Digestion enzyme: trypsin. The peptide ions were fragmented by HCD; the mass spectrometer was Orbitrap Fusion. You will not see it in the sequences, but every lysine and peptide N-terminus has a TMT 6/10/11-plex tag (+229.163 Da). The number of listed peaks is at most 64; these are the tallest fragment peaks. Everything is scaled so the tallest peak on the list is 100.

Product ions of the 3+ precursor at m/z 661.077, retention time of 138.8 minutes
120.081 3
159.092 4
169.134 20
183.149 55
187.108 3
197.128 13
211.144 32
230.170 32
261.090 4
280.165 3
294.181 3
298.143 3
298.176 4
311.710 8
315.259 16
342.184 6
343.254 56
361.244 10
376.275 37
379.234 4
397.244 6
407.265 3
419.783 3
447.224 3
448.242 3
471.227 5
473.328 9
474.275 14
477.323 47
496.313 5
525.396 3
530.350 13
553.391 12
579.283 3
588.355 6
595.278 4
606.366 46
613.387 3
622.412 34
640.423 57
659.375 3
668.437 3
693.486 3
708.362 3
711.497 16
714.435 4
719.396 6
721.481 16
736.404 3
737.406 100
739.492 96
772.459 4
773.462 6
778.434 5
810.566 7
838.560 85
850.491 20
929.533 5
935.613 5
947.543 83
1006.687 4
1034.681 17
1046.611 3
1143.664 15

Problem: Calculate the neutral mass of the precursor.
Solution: 1980.209 Da, obtained as 3 × (m/z − 1.00728).

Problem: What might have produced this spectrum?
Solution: IPISVVPVPIMETK (confidence 99%)

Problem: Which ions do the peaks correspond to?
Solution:
m/z 169.134: VP-CO internal
m/z 183.149: PI-CO internal
m/z 187.108: SV internal
m/z 197.128: VP internal
m/z 211.144: PI internal
m/z 230.170: cleaved tag
m/z 261.090: ME internal
m/z 280.165: PIS-H2O internal
m/z 294.181: PVP internal
m/z 298.176: PIS internal
m/z 315.259: a1
m/z 342.184: PIM internal
m/z 343.254: b1
m/z 376.275: y1
m/z 397.244: PISV internal
m/z 407.265: PVPI internal
m/z 471.227: PIME internal
m/z 474.275: y6(2+)
m/z 477.323: y2
m/z 496.313: PISVV internal
m/z 525.396: a3
m/z 553.391: b3
m/z 588.355: y3-H2O
m/z 606.366: y3
m/z 622.412: b4-H2O
m/z 640.423: b4
m/z 711.497: a5
m/z 719.396: y4-H2O
m/z 721.481: b5-H2O
m/z 737.406: y4
m/z 739.492: b5
m/z 810.566: a6
m/z 838.560: b6
m/z 850.491: y5
m/z 929.533: y6-H2O
m/z 935.613: b7
m/z 947.543: y6
m/z 1006.687: a8
m/z 1034.681: b8
m/z 1046.611: y7
m/z 1143.664: y8

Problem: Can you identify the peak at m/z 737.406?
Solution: The identity of the m/z 737.406 peak is y4: the last 4 residues (METK), charge 1+.

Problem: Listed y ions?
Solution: y1, y2, y3, y4, y5, y6, y7 and y8.

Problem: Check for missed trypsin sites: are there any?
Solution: No.

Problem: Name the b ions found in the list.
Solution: b1, b3, b4, b5, b6, b7 and b8.